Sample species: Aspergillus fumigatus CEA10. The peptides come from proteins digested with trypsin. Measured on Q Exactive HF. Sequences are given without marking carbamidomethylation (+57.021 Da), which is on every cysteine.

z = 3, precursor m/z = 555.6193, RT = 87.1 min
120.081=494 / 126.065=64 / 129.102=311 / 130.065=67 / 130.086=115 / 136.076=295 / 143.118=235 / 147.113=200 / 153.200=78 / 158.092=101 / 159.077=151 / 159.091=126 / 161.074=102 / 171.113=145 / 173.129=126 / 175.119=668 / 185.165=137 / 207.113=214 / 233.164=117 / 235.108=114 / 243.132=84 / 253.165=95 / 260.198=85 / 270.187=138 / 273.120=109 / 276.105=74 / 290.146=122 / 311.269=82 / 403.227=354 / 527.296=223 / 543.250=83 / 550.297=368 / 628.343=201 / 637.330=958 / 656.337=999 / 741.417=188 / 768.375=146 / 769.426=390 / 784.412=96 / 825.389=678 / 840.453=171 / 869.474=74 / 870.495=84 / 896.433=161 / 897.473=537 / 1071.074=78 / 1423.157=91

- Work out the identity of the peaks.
  imm. F 120.081
y1-NH3 158.092
y1 175.119
internal SF-CO 207.113
internal SF 235.108
internal EL 243.132
b2-NH3 253.165
y2-NH3 273.120
y2 290.146
y3 403.227
b4 527.296
internal RQEE 543.250
y4 550.297
a5 628.343
y5 637.330
b5 656.337
y6 768.375
b6 769.426
y7 825.389
b7 840.453
y8 896.433
b8 897.473

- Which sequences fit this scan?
  LRQEELAGMSFIDR
Confidence: 99%

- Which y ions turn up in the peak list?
  y1, y2, y3, y4, y5, y6, y7 and y8.